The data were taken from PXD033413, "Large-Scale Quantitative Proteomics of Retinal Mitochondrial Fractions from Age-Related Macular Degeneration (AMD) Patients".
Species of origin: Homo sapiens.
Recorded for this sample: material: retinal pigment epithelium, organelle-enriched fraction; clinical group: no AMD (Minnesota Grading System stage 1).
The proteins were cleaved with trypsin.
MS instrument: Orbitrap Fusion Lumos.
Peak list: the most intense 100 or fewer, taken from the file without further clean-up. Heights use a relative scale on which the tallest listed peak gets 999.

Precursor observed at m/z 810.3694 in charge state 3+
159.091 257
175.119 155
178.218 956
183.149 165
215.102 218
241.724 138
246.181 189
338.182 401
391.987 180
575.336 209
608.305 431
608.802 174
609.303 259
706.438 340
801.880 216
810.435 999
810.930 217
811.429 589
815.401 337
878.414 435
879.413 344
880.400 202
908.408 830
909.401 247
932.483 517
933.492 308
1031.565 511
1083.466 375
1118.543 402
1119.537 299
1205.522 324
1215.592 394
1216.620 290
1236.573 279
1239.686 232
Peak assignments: 175.12 (y1 +R), 338.18 (y2 +Y), 908.41 (y8), 1118.54 (y10 +PL), 1215.59 (y11 +P), 608.31 (y11^2), 1083.47 (b9), 159.09 (Imm-W), 608.80 (y11^2 isotope), 609.30 (y11^2 2nd isotope), 1119.54 (y10 isotope)
Peptide candidates:
- VLGHSDQC(cam)WMPPLPSPSSDYR (prob. 90%)
Elemental formula: C106H157N29O33S2 | Precursor mass error: -3.1 ppm | Matched intensity: 32% | Backbone bonds with an ion: 6 of 20 | Source protein: Protocadherin-18 (PCDH18, Q9HCL0) | Location: 924-944 | Organism: Homo sapiens | Order taken from the database: V1-W9, P12-L13, P14-D19